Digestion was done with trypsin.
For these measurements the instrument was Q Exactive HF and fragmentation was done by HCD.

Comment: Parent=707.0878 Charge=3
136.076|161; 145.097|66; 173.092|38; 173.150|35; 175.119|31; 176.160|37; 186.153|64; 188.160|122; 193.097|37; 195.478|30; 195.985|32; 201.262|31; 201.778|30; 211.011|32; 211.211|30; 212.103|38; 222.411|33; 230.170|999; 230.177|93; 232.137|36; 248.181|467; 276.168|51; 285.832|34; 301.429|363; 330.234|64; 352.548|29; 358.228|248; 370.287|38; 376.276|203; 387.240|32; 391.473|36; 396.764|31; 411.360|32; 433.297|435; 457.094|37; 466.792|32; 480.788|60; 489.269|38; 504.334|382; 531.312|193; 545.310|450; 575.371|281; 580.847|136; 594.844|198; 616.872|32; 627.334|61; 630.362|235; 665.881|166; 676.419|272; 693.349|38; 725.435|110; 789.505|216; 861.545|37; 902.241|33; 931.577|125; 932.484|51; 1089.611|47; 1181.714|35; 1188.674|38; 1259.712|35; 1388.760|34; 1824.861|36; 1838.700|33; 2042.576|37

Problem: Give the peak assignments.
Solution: internal-TA-CO 145.097, internal-TA 173.092, whole tag 230.170, a1+ 330.234, b1+ 358.228, y1+ 376.276, y2+ 433.297, b4++ 480.788, b2+ 489.269, y3+ 504.334, b5++ 545.310, y4+ 575.371, b6++ 594.844, b7++ 630.362, b8++ 665.881, y5+ 676.419, y6+ 789.505, y8+ 931.577, b5+ 1089.611, b6+ 1188.674, b7+ 1259.712

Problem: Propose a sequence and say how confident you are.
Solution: {"[TMT6plex]-QMK[TMT6plex]NEVAALTAAGK[TMT6plex]": 0.99}

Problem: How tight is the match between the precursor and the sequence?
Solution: We calculate m/z 707.0886, so the error is -1.1 ppm.

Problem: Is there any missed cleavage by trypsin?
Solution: 1 found, after K3.